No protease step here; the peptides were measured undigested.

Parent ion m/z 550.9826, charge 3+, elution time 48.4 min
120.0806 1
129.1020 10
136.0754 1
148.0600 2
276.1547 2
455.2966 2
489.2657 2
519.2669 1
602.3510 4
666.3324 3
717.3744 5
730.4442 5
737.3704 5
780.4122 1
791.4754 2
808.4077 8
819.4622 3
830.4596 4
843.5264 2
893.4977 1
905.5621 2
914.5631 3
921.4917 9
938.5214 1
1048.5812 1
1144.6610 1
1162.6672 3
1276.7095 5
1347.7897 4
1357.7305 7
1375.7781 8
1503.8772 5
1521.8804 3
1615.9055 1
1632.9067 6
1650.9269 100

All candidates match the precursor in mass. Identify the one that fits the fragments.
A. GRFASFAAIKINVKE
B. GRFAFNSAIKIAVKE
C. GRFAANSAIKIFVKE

Answer: A, GRFASFAAIKINVKE.

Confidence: 99%
Labelled peaks:
120.08 → imm F
148.06 → y1
276.15 → y2
455.30 → internal KINV
489.27 → y4
519.27 → b5
602.35 → y5
666.33 → b6
730.44 → y6
737.37 → b7
780.41 → a8
808.41 → b8
843.53 → y7
893.50 → a9
914.56 → y8
921.49 → b9
1144.66 → b11-H2O
1162.67 → b11
1276.71 → b12
1347.79 → a13
1375.78 → b13
1503.88 → b14
1650.93 → precursor